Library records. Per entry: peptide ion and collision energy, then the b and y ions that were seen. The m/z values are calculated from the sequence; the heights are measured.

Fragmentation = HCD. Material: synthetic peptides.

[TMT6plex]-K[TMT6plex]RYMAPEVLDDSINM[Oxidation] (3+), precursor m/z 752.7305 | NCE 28
```text
166.053 = 56 (y1)
280.096 = 98 (y2)
393.180 = 5 (y3)
480.212 = 2 (y4)
519.320 = 3 (b4²⁺)
554.839 = 6 (b5²⁺)
587.428 = 1 (b1)
667.886 = 19 (b7²⁺)
717.421 = 30 (b8²⁺)
773.963 = 26 (b9²⁺)
831.476 = 34 (b10²⁺)
888.990 = 62 (b11²⁺)
932.506 = 100 (b12²⁺)
989.048 = 72 (b13²⁺)
1046.069 = 35 (b14²⁺)
```

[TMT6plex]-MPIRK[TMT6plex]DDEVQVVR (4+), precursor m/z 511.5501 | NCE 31
```text
175.119 = 25 (y1)
274.187 = 4 (y2)
361.211 = 5 (b1)
373.256 = 4 (y3)
400.583 = 73 (b6³⁺)
438.925 = 100 (b7³⁺)
481.939 = 15 (b8³⁺)
501.314 = 18 (y4)
514.962 = 9 (b9³⁺)
557.648 = 27 (b10³⁺)
561.663 = 5 (y12³⁺)
590.671 = 31 (b11³⁺)
600.383 = 12 (y5)
623.694 = 28 (b12³⁺)
729.425 = 25 (y6)
835.969 = 4 (b10²⁺)
844.452 = 16 (y7)
885.503 = 3 (b11²⁺)
```

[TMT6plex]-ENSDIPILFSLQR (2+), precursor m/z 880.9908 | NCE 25
```text
175.119 = 22 (y1)
303.178 = 3 (y2)
359.213 = 25 (b1)
416.262 = 3 (y3)
473.256 = 10 (b2)
503.294 = 8 (y4)
560.288 = 6 (b3)
650.362 = 7 (y5)
675.315 = 100 (b4)
763.446 = 7 (y6)
788.399 = 54 (b5)
876.530 = 1 (y7)
885.452 = 2 (b6)
973.583 = 39 (y8)
998.536 = 12 (b7)
1086.667 = 45 (y9)
1111.620 = 10 (b8)
1201.694 = 4 (y10)
1258.688 = 7 (b9)
1288.726 = 4 (y11)
1345.720 = 3 (b10)
1402.769 = 10 (y12)
1458.804 = 2 (b11)
1586.863 = 4 (b12)
```

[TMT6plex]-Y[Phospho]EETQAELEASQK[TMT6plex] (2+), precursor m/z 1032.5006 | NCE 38
```text
376.276 = 100 (y1)
473.200 = 58 (b1)
504.334 = 44 (y2)
591.366 = 72 (y3)
602.242 = 45 (b2)
662.403 = 81 (y4)
731.285 = 49 (b3)
791.446 = 37 (y5)
832.333 = 25 (b4)
904.530 = 38 (y6)
960.391 = 39 (b5)
1031.428 = 31 (b6)
1104.610 = 30 (y8)
1160.471 = 40 (b7)
1232.668 = 10 (y9)
1273.555 = 15 (b8)
1333.716 = 13 (y10)
1402.598 = 19 (b9)
1462.759 = 6 (y11)
1473.635 = 7 (b10)
1591.801 = 7 (y12)
1688.725 = 3 (b12)
```